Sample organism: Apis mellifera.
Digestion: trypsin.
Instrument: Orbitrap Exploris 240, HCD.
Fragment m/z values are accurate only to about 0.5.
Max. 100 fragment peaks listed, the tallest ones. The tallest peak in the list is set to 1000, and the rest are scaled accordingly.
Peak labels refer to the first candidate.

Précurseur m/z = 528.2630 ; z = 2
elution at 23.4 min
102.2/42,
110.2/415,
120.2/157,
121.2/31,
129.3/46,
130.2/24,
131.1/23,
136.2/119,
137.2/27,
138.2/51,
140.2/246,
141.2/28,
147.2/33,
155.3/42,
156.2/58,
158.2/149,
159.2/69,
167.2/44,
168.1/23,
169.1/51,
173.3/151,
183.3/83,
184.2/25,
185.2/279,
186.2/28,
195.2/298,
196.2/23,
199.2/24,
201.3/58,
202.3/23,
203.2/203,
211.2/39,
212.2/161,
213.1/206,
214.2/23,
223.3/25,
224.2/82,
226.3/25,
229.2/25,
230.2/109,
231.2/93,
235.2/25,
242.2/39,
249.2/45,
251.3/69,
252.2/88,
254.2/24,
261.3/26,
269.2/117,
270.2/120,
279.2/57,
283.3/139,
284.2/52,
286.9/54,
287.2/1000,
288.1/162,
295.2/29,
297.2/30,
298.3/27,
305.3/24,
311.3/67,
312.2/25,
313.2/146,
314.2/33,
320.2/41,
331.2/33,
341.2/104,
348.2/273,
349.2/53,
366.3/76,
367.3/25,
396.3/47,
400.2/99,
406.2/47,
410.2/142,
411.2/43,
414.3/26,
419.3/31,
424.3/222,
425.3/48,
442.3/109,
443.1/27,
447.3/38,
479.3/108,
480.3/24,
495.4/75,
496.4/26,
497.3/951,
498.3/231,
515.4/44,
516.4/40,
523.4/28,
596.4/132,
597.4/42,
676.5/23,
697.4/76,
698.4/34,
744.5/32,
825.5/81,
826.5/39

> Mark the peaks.
a1 102.2; imm(H) 110.2; a2 203.2; b2-H2O 213.1; y2-H2O 269.2; b3-H2O 270.2; y2 287.2; a4 331.2; b4-H2O 341.2; y3 400.2; b5-H2O 442.3; b5-H2O 13C 443.1; y4-H2O 479.3; y4-H2O 13C 480.3; y4 497.3; y4 13C 498.3; y5 596.4; y5 13C 597.4; y6 697.4; y6 13C 698.4; y8 825.5; y8 13C 826.5

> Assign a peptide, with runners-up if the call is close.
ETGATVPLHM
Estimated confidence: confident

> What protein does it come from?
Hexamerin 70b (Hex70b, Q6J4Q1), residues 310 to 319.